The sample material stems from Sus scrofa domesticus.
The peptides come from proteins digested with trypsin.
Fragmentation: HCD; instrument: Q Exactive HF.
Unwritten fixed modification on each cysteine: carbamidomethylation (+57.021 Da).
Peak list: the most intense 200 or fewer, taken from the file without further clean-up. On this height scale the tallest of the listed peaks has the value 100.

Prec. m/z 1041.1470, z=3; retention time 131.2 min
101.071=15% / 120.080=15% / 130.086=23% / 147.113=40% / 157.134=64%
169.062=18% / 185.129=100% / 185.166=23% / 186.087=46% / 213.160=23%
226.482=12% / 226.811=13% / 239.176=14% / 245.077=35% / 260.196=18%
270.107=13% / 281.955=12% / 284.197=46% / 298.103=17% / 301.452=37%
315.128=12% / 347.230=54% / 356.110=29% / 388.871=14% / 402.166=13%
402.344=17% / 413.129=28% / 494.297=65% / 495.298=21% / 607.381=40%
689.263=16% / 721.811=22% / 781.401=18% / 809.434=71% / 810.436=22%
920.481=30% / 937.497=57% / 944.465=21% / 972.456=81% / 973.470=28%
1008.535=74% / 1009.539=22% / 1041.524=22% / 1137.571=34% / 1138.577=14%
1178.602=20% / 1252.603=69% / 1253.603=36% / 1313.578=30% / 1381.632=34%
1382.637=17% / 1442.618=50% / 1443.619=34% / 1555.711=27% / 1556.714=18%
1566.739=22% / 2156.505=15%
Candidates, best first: {"ALVLDCHYPEDEIGQEDEAQSDIFSIK": "99%"}
Monoisotopic mass: 3120.4234 Da; Error: -1.3 ppm; Share of listed intensity explained: 80%; Cleavages seen: 17 of 26; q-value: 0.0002; Precursor neutral mass: 3120.419 Da; Residues whose order the peaks leave open: A1-L2, L4-Y8, P9-D11, G14-Q15, S21-D22
Labelled peaks: 101.071: imm Q; 120.080: imm F; 130.086: y1-NH3; 147.113: y1; 157.134: a2; 185.129: b2; 185.166: int. LV-CO; 186.087: int. GQ; 213.160: int. LV; 245.077: int. ED; 260.196: y2; 284.197: b3; 315.128: int. GQE; 347.230: y3; 494.297: y4; 495.298: y4 13C; 607.381: y5; 721.811: b12^2+; 809.434: y7; 810.436: y7 13C; 920.481: y8-NH3; 937.497: y8; 944.465: a8; 972.456: b8; 1008.535: y9; 1009.539: y9 13C; 1137.571: y10; 1138.577: y10 13C; 1252.603: y11; 1253.603: y11 13C; 1313.578: b11; 1381.632: y12; 1382.637: y12 13C; 1442.618: b12; 1443.619: b12 13C; 1555.711: b13; 1556.714: b13 13C; 1566.739: y14